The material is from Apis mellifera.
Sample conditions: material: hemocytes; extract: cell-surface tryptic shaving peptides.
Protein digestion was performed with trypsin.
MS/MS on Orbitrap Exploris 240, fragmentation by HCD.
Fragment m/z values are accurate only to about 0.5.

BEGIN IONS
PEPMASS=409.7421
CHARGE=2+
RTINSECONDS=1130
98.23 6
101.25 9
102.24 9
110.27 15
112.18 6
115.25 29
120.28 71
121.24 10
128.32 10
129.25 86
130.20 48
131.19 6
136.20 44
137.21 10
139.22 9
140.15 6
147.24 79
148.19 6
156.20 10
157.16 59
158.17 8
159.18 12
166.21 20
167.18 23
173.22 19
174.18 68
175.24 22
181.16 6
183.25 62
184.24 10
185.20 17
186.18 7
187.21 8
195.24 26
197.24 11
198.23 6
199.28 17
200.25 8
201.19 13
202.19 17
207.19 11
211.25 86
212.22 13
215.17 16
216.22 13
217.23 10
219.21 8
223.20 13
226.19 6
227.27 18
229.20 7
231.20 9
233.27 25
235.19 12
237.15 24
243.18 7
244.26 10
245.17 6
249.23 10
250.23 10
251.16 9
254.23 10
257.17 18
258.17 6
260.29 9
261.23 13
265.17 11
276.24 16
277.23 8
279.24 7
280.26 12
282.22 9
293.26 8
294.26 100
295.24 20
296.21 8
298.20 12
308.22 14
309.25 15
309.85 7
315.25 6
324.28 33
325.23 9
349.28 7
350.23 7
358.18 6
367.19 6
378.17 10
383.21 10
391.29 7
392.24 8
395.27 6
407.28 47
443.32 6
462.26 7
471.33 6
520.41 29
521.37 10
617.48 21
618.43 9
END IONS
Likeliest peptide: NSPIIFK (0.95)
Modified residues: none
Molecular formula: C39H63N9O10
Precursor error: -0.2 ppm
Matched intensity: 33%
Backbone bonds with an ion: 5 of 6
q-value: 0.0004
Source protein: Presequence protease, mitochondrial (413657, A0A7M7H675)
Position in protein: 202-208
Fragment matches: 147.24 is y1 | 294.26 is y2 | 407.28 is y3 | 520.41 is y4 | 617.48 is y5 | 202.19 is b2 | 129.25 is y1-H2O | 276.24 is y2-H2O | 185.20 is b2-NH3 | 282.22 is b3-NH3 | 395.27 is b4-NH3 | 174.18 is a2 | 120.28 is immonium F | 521.37 is y4 iso1 | 618.43 is y5 iso1